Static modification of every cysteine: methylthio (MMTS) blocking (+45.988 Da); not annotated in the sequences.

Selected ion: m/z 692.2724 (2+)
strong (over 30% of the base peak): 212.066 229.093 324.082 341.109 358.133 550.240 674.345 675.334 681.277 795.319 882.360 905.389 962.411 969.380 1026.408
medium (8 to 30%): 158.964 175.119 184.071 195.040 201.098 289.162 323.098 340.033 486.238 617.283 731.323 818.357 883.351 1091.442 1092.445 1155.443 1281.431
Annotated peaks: 175.119 is y1 | 289.162 is y2 | 550.240 is y4 | 681.277 is y5 | 795.319 is y6 | 882.360 is y7 | 969.380 is y8 | 1026.408 is y9 | 1155.443 is y10 | 229.093 is b2 | 358.133 is b3 | 486.238 is y4-CH4SO | 617.283 is y5-CH4SO | 731.323 is y6-CH4SO | 818.357 is y7-CH4SO | 905.389 is y8-CH4SO | 962.411 is y9-CH4SO | 212.066 is b2-NH3 | 341.109 is b3-NH3 | 201.098 is a2
First choice: NNEGSSNMNM[Oxidation]NR [highly likely]
PTMs: oxidation on M10
Explained intensity: 75%
Cleavages seen: 9 of 11
Measured neutral mass: 1382.530 Da
Residues whose order the peaks leave open: N9-M10

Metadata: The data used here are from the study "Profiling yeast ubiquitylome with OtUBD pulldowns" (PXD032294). The sample under study is from Saccharomyces cerevisiae. The sample: material: whole cell lysate, affinity pulldown eluate; medium: YPD; time: mid-exponential phase. enzyme=trypsin. The mass spectrometer used for acquisition was Q Exactive.